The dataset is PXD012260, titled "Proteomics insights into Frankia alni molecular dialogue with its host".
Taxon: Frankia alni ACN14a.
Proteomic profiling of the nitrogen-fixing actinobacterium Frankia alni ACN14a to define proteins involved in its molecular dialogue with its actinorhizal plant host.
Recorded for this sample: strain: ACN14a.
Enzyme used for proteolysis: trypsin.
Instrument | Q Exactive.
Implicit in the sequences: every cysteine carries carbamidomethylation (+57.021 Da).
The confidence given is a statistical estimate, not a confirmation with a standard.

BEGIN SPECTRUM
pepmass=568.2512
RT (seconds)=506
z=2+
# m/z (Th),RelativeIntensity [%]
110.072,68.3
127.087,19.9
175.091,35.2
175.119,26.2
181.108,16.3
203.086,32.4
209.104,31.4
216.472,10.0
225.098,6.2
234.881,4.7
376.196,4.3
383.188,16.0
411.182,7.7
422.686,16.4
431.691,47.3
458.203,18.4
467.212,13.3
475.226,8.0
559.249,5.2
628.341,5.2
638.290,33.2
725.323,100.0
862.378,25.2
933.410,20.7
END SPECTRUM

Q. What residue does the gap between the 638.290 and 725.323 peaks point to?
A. With a residue mass of 87.032, serine (S) matches the gap of 87.033.

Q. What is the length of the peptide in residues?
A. 10 amino acid residues.

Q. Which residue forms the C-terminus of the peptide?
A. R (arginine).

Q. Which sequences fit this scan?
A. AMAHSYGNER, probability 0.99

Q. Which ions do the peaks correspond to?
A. 110.072 [immonium H], 175.091 [a2], 175.119 [y1], 181.108 [internal AH-CO], 203.086 [b2], 209.104 [internal AH], 225.098 [internal HS], 383.188 [a4], 411.182 [b4], 422.686 [y7-H2O²⁺], 431.691 [y7²⁺], 458.203 [y4-NH3], 467.212 [y8²⁺], 475.226 [y4], 559.249 [precursor-H2O²⁺], 638.290 [y5], 725.323 [y6], 862.378 [y7], 933.410 [y8]

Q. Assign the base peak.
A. The ion at m/z 725.323 is y6, corresponding to the last 6 residues (SYGNER), charge 1+.

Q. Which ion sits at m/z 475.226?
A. At m/z 475.226: y4, corresponding to the last 4 residues (GNER), charge 1+.

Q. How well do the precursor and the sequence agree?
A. +0.2 ppm, based on a calculated m/z of 568.2511.